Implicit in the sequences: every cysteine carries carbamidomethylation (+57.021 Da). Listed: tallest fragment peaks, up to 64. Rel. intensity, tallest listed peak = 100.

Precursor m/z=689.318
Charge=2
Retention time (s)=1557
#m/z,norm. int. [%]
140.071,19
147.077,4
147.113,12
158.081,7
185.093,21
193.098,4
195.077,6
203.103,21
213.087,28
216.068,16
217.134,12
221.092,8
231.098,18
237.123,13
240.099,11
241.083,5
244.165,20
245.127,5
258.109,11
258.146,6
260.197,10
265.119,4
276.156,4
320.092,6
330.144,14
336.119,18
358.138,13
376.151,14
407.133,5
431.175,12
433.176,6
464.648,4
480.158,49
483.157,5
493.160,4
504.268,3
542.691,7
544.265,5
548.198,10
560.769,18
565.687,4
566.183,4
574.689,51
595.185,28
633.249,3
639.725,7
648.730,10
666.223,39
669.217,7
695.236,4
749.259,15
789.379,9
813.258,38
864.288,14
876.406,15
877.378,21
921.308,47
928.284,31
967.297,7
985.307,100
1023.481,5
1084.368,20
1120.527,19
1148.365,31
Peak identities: 147.113 y1, 240.099 b2-18, 241.083 b2-17, 244.165 y2, 258.109 b2, 560.769 y11^2, 789.379 y8, 876.406 y9, 1023.481 y10, 1120.527 y11
ID: EQPFSGGTSQDPK, good, 90%
Calculated mass: 1376.6208 Da
Share of listed intensity explained: 13%
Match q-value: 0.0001

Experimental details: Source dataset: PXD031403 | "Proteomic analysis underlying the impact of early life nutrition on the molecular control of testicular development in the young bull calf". Sampled organism(s): Bos taurus. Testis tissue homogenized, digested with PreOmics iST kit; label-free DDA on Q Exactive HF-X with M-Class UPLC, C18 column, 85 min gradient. Experimental condition: material: testes parenchyma. Peptides were produced with trypsin as the protease. Precursors were fragmented using HCD.